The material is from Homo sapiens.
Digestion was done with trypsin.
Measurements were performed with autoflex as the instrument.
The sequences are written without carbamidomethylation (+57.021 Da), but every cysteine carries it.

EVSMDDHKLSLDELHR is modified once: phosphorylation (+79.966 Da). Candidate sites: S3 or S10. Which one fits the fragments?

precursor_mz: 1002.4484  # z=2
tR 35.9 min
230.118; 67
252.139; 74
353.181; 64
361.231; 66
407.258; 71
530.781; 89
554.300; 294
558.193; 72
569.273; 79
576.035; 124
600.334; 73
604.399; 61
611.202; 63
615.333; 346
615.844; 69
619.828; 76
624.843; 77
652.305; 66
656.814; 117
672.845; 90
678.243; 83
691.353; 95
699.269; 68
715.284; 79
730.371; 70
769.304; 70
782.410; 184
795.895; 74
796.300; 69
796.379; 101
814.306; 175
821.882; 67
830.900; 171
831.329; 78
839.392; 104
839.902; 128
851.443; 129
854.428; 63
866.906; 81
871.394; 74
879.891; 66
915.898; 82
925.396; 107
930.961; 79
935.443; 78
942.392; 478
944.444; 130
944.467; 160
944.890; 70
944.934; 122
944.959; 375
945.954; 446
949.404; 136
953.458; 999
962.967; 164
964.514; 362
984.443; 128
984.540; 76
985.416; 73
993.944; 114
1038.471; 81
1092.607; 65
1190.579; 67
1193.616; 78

Evidence: b7 at 814.306, b8 at 942.392 and y7 at 949.404. Fits S10. Does not fit S3. The site of modification is S10; the peptide is EVSMDDHKLS[+79.9663]LDELHR.

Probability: 0.99
Annotation: {"953.458": "p-H3PO4^2", "942.392": "b8", "964.514": "y8-H3PO4", "615.333": "y10-H3PO4^2", "554.300": "y4", "782.410": "y6", "814.306": "b7", "949.404": "y7", "851.443": "y7-H3PO4", "839.392": "y14-H3PO4^2", "672.845": "y11-H3PO4^2", "730.371": "y12-H3PO4^2", "1190.579": "y9", "652.305": "y5-NH3", "1092.607": "y9-H3PO4"}